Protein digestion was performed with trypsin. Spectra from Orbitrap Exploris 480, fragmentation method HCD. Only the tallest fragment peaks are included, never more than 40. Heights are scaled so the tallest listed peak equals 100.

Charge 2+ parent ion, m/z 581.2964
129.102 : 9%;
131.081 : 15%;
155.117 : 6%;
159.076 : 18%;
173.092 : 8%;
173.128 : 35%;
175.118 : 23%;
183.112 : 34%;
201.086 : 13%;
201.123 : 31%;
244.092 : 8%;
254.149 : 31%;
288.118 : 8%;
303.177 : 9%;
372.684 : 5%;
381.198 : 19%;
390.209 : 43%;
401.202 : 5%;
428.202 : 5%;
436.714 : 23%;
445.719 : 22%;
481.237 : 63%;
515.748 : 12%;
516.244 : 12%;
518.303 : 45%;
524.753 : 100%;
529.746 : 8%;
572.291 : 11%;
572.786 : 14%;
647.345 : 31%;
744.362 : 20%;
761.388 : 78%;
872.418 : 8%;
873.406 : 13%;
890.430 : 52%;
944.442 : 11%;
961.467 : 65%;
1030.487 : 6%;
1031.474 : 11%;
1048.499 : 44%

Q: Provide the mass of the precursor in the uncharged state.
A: 1160.578 Da [(m/z − 1.00728) × 2].

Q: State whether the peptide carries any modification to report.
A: No, none.

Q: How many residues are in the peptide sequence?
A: It has 10 residues.

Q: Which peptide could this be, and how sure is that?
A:
1) LSAENEKSQR | near certain

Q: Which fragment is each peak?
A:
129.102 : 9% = unassigned;
131.081 : 15% = internal-SA-CO;
155.117 : 6% = unassigned;
159.076 : 18% = internal-SA;
173.092 : 8% = internal-AE-CO;
173.128 : 35% = a2;
175.118 : 23% = y1;
183.112 : 34% = b2-H2O;
201.086 : 13% = internal-AE;
201.123 : 31% = b2;
244.092 : 8% = internal-EN;
254.149 : 31% = b3-H2O;
288.118 : 8% = internal-SAE;
303.177 : 9% = y2;
372.684 : 5% = y6-NH3++;
381.198 : 19% = y6++;
390.209 : 43% = y3;
401.202 : 5% = b4;
428.202 : 5% = unassigned;
436.714 : 23% = y7-H2O++;
445.719 : 22% = y7++;
481.237 : 63% = y8++;
515.748 : 12% = y9-H2O++;
516.244 : 12% = y9-NH3++;
518.303 : 45% = y4;
524.753 : 100% = y9++;
529.746 : 8% = unassigned;
572.291 : 11% = precursor-H2O++;
572.786 : 14% = precursor-NH3++;
647.345 : 31% = y5;
744.362 : 20% = y6-NH3;
761.388 : 78% = y6;
872.418 : 8% = y7-H2O;
873.406 : 13% = y7-NH3;
890.430 : 52% = y7;
944.442 : 11% = y8-NH3;
961.467 : 65% = y8;
1030.487 : 6% = y9-H2O;
1031.474 : 11% = y9-NH3;
1048.499 : 44% = y9

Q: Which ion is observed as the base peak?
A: Assignment for m/z 524.753: y9++, i.e. the last 9 residues (SAENEKSQR), charge 2+.

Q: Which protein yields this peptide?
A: Non-muscle myosin II heavy chain (Q8SWQ7, Doryteuthis pealeii), residues 1468 to 1477.

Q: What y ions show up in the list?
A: y1, y2, y3, y4, y5, y6, y7, y8 and y9.

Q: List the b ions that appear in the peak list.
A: b2 and b4.